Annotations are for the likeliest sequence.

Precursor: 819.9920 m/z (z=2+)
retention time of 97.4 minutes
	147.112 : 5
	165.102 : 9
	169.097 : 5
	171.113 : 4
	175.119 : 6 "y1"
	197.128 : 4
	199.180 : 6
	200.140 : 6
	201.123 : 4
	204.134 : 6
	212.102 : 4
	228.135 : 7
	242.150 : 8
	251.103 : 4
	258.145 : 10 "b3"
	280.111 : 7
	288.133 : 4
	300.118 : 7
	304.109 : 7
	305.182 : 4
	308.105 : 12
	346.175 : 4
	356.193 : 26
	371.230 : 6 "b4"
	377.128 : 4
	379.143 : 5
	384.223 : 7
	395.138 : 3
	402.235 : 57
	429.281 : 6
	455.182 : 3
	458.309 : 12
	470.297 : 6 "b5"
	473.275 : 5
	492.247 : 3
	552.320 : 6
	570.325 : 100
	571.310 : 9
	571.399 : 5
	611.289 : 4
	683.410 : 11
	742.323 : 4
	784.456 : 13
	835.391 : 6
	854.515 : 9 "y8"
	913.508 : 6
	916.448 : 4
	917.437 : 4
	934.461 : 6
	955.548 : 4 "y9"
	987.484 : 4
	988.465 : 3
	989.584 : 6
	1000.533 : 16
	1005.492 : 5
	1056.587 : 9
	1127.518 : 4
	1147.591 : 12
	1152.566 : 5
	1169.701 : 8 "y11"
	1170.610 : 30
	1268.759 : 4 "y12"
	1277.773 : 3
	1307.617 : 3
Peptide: SGLLVLTTPLTSLAPR (90%)
Formula: C74H131N19O22
Precursor mass error: -1.3 ppm
Source protein: Bifunctional coenzyme A synthase (COASY, E1BEL9)
Location: 6-21
Organism: Bos taurus
Neutral mass: 1637.969 Da
Further peaks fit a co-eluting peptide: YSIQNTQVAFC[Carbamidomethyl]FSETIPAPTGK, 3+, precursor 820.40. Ions: 147.112 -> y1, 204.134 -> y2, 251.103 -> b2, 305.182 -> y3, 402.235 -> y4, 473.275 -> y5, 492.247 -> b4, 570.325 -> y6, 683.410 -> y7, 784.456 -> y8, 835.391 -> b7, 934.461 -> b8, 1000.533 -> y10, 1152.566 -> b10

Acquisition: Sample species: Bos taurus. Sample details: material: anterior pituitary; time: 21 weeks of age. The digestion used trypsin. Recorded with HCD fragmentation (instrument: Q Exactive HF).